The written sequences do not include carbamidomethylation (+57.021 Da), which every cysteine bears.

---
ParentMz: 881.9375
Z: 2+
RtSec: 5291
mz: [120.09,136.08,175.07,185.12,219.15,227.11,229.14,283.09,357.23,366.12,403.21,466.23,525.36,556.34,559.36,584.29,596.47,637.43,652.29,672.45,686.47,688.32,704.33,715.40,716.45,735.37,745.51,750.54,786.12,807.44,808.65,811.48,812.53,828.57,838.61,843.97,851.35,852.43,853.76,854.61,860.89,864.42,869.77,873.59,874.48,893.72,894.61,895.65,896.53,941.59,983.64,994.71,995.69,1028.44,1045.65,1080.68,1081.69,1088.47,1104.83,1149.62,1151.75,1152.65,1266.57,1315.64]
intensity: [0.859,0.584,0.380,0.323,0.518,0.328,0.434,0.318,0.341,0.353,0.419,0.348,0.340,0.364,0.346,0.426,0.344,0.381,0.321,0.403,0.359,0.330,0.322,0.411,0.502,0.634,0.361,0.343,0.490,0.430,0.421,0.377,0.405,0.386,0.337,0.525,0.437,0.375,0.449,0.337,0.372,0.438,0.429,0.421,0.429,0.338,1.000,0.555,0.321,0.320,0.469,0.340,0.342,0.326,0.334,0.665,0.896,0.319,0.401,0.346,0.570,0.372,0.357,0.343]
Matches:
1. FVSDYASVSGLFDVTR - near certain
Formula: C80H119N19O26 | Theoretical neutral mass: 1761.8574 Da | Error: +1.7 ppm | Cleavages seen: 6 of 15 | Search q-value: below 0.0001 | Protein match: protein disulfide-isomerase (TGME49_238040, S8GGD3) | Organism: Toxoplasma gondii | Precursor neutral mass: 1761.860 Da
What each peak is:
  894.61 y8
  1080.68 y10
  136.08 imm. Y
  1151.75 y11
  895.65 y8 isotope
  807.44 y7
  637.43 y5
  1152.65 y11 isotope
  750.54 y6

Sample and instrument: The sample was prepared from Toxoplasma gondii. The sample was digested using trypsin. Source instrument: Orbitrap Eclipse. The fragment scans are low resolution (about ±0.5 m/z).